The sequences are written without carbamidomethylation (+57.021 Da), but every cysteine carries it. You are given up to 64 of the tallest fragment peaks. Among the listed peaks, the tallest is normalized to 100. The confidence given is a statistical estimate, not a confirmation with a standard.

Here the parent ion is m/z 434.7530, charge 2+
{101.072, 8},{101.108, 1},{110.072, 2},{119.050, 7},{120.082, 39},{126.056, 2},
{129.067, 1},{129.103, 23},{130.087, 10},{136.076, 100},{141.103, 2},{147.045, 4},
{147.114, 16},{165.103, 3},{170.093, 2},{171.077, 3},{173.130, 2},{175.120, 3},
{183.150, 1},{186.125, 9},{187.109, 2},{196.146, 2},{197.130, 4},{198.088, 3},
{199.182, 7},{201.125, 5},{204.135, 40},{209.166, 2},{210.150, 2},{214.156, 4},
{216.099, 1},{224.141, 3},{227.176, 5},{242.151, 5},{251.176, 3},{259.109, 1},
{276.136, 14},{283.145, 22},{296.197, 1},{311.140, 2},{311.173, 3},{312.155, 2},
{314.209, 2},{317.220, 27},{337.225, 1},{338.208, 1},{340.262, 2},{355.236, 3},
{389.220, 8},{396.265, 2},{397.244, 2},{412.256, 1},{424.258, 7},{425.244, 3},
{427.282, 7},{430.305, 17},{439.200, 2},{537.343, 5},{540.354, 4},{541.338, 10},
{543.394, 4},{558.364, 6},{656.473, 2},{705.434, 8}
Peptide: YFQLLGK (0.99)
Mods: none
Chemical formula: C43H65N9O10
Calculated monoisotopic mass: 867.4854 Da
Share of listed intensity explained: 79%
Cleavages seen: 6 of 6
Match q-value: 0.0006
Protein: Calcium-binding protein NCS-1 (CAALFM_C108680CA, A0A1D8PEF8)
Taxon: Candida albicans
Measured neutral mass: 867.491 Da
Fragment assignments: 101.072 immonium Q; 101.108 immonium K; 120.082 immonium F; 129.103 y1-H2O; 130.087 y1-NH3; 136.076 immonium Y; 147.114 y1; 186.125 y2-H2O; 187.109 y2-NH3; 199.182 internal LL-CO; 204.135 y2; 214.156 internal QL-CO; 227.176 internal LL; 242.151 internal QL; 276.136 internal FQ; 283.145 a2; 311.140 b2; 317.220 y3; 355.236 internal QLL; 389.220 internal FQL; 412.256 internal QLLG; 430.305 y4; 439.200 b3; 541.338 y5-NH3; 558.364 y5; 705.434 y6

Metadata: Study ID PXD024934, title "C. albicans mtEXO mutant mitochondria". The sample material stems from Candida albicans. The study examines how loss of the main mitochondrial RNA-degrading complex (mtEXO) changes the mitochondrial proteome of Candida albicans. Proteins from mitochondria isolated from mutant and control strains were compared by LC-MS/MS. Sample conditions: material: isolated mitochondria; extract: FASP trypsin digest. The protease here was trypsin. Mass spectrometer LTQ Orbitrap Elite, fragmentation HCD.